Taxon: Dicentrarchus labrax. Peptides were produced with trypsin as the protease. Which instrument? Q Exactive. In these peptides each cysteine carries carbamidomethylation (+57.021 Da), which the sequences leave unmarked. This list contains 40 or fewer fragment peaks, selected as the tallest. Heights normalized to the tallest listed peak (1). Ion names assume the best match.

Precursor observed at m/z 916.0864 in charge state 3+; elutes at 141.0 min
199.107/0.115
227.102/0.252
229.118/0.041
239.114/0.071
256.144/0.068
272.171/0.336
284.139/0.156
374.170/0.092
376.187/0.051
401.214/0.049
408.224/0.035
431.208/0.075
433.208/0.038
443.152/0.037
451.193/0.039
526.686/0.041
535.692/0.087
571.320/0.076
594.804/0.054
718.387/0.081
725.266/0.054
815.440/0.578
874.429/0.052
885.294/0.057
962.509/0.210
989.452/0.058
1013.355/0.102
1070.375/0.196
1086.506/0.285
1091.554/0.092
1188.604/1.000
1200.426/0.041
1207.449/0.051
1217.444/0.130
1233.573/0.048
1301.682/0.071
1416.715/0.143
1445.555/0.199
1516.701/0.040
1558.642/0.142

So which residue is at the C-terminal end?
It is arginine (R).

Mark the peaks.
272.171 is y2 +PR | 401.214 is y3 +E | 571.320 is y5 +GL | 718.387 is y6 +F | 815.440 is y7 +P | 408.224 is y7^2 | 962.509 is y8 +F | 1091.554 is y9 +E | 1188.604 is y10 +P | 594.804 is y10^2 | 1301.682 is y11 +L | 1416.715 is y12 +D | 239.114 is b2 +HT | 451.193 is b4 +PD | 725.266 is b6 +CN | 885.294 is b7 +C | 443.152 is b7^2 | 1013.355 is b8 +Q | 1070.375 is b9 +G | 535.692 is b9^2 | 1217.444 is b10 +F | 1445.555 is b12 +ID | 1558.642 is b13 +L | 526.686 is b9-H2O^2 | 1200.426 is b10-NH3 | 199.107 is int. TP | 227.102 is int. PE | 229.118 is int. ID | 374.170 is int. PEF | 376.187 is int. FID | 433.208 is int. GFID

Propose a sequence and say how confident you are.
HTPDCNCQGFIDLPEFPFGLEPR (99%)

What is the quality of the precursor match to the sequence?
Compared with the calculated m/z (916.0845), the error amounts to +2.1 ppm.

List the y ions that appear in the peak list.
y2, y3, y5, y6, y7, y8, y9, y10, y11 and y12.

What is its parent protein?
Hcy-binding domain-containing protein (A0A8C4IDY6), residues 245 to 267; number of other genes with the same peptide: 2.